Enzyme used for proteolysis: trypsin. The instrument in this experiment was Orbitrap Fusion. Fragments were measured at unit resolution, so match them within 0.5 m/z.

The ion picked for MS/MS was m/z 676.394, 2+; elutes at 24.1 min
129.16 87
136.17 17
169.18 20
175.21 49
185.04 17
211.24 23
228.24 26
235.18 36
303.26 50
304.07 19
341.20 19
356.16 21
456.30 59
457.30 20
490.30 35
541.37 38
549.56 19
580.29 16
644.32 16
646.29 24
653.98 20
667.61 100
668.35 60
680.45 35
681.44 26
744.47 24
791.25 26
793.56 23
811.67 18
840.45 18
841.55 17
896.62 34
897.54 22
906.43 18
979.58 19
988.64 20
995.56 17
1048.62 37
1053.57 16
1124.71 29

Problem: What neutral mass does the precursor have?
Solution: Computed: 1350.773 Da. Method: (m/z − 1.00728) × 2.

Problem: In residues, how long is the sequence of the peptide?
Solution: It contains 12 residues.

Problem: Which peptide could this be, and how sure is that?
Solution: ARLDKLNPAPTR, secure

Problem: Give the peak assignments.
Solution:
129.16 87 n/a
136.17 17 n/a
169.18 20 n/a
175.21 49 y(1)+
185.04 17 n/a
211.24 23 b(2)-NH3+
228.24 26 b(2)+
235.18 36 n/a
303.26 50 n/a
304.07 19 n/a
341.20 19 b(3)+
356.16 21 n/a
456.30 59 b(4)+
457.30 20 b(4)+ 13C
490.30 35 b(9)++
541.37 38 y(5)+
549.56 19 n/a
580.29 16 n/a
644.32 16 n/a
646.29 24 n/a
653.98 20 n/a
667.61 100 precursor-H2O++
668.35 60 precursor-NH3++
680.45 35 b(6)-NH3+
681.44 26 n/a
744.47 24 n/a
791.25 26 n/a
793.56 23 b(7)-H2O+
811.67 18 b(7)+
840.45 18 n/a
841.55 17 n/a
896.62 34 y(8)+
897.54 22 y(8)+ 13C
906.43 18 n/a
979.58 19 b(9)+
988.64 20 n/a
995.56 17 n/a
1048.62 37 n/a
1053.57 16 n/a
1124.71 29 y(10)+

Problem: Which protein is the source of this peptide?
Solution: Coenzyme F420-dependent N5 N10-methylene tetrahydromethanopterin reductase-like protein (MSMEI_6722, I7FVZ5), residues 142 to 153 (shared; other genes: 1).